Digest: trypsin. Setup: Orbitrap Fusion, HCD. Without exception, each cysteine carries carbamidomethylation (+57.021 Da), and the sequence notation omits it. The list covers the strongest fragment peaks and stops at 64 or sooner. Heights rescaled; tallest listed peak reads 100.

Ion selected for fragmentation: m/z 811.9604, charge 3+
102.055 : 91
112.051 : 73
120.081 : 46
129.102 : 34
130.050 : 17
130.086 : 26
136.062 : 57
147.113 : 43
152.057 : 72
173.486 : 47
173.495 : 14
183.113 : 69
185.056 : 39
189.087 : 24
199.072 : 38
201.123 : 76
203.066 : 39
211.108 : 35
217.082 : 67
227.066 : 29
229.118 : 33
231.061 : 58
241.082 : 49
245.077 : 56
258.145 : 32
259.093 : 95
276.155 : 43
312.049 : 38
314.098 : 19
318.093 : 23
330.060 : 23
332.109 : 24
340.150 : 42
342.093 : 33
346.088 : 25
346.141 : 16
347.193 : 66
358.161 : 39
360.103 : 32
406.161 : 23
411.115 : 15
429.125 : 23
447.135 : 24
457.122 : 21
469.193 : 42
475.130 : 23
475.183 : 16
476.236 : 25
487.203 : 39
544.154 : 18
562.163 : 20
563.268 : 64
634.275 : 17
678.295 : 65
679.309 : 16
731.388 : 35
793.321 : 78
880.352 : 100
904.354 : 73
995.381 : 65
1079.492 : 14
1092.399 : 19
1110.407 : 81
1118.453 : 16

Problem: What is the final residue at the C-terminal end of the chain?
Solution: Lysine, K.

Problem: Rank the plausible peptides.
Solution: EVEEFSEDDDEDDSDDSEAEK
Match probability: 99%

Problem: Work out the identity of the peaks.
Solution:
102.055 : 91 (a1)
112.051 : 73 (?)
120.081 : 46 (immonium F)
129.102 : 34 (y1-H2O)
130.050 : 17 (?)
130.086 : 26 (y1-NH3)
136.062 : 57 (?)
147.113 : 43 (y1)
152.057 : 72 (?)
173.486 : 47 (?)
173.495 : 14 (?)
183.113 : 69 (?)
185.056 : 39 (int DS-H2O)
189.087 : 24 (int SE-CO)
199.072 : 38 (int SE-H2O)
201.123 : 76 (a2)
203.066 : 39 (int DS)
211.108 : 35 (b2-H2O)
217.082 : 67 (int SE)
227.066 : 29 (int ED-H2O)
229.118 : 33 (b2)
231.061 : 58 (int DD)
241.082 : 49 (int EE-H2O)
245.077 : 56 (int ED)
258.145 : 32 (y2-H2O)
259.093 : 95 (int EE)
276.155 : 43 (y2)
312.049 : 38 (?)
314.098 : 19 (int SED-H2O)
318.093 : 23 (int DDS)
330.060 : 23 (?)
332.109 : 24 (int SED)
340.150 : 42 (b3-H2O)
342.093 : 33 (int EDD-H2O)
346.088 : 25 (int DDD)
346.141 : 16 (?)
347.193 : 66 (y3)
358.161 : 39 (b3)
360.103 : 32 (int EDD)
406.161 : 23 (int EEF)
411.115 : 15 (?)
429.125 : 23 (?)
447.135 : 24 (int SEDD)
457.122 : 21 (?)
469.193 : 42 (b4-H2O)
475.130 : 23 (int EDDD)
475.183 : 16 (?)
476.236 : 25 (y4)
487.203 : 39 (b4)
544.154 : 18 (?)
562.163 : 20 (?)
563.268 : 64 (y5)
634.275 : 17 (b5)
678.295 : 65 (y6)
679.309 : 16 (?)
731.388 : 35 (?)
793.321 : 78 (y7)
880.352 : 100 (y8)
904.354 : 73 (?)
995.381 : 65 (y9)
1079.492 : 14 (?)
1092.399 : 19 (y10-H2O)
1110.407 : 81 (y10)
1118.453 : 16 (?)

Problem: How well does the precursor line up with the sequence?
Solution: We calculate m/z 811.9614, so the error is -1.2 ppm.

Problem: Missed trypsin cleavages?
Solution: None.

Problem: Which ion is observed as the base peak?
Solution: Peak at m/z 880.352, assigned y8: the last 8 residues (SDDSEAEK), charge 1+.

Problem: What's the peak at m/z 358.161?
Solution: m/z 358.161 represents b3, namely the first 3 residues (EVE), charge 1+.